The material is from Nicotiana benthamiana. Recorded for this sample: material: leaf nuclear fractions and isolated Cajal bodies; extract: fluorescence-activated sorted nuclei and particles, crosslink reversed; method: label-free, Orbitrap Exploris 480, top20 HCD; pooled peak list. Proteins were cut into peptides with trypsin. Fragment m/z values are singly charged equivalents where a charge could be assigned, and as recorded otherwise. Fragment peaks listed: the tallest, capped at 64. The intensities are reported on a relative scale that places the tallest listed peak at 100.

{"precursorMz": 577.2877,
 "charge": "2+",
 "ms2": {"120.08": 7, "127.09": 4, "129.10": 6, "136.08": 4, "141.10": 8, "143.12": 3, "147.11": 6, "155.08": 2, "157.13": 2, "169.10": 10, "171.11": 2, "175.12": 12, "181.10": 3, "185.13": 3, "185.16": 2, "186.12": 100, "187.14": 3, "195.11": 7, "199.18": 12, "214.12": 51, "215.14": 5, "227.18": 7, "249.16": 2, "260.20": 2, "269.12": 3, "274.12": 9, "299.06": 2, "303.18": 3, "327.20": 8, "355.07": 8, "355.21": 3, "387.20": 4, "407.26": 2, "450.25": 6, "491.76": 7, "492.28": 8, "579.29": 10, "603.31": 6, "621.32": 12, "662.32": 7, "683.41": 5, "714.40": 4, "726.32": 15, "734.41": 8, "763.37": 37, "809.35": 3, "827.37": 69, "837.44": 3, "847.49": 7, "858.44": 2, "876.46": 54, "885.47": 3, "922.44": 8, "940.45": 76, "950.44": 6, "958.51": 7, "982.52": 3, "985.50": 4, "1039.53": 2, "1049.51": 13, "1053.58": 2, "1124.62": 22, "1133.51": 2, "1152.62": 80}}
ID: NVITM(ox)EFQR
P(correct): 99%
Formula: C49H80N14O16S
Error: +1.0 ppm
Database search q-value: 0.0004
Observed mass: 1152.561 Da
Stretches of unproven order: none
Ion assignments: Imm-F 120.08, y1 175.12, a2 186.12, int. IT-28 187.14, b2 214.12, int. IT 215.14, y2 303.18, b3 327.20, y3 450.25, y4 579.29, y5-64 662.32, y5 726.32, y6-64 763.37, y6-18 809.35, y6 827.37, y7-64 876.46, y7-18 922.44, y7 940.45, y8 1039.53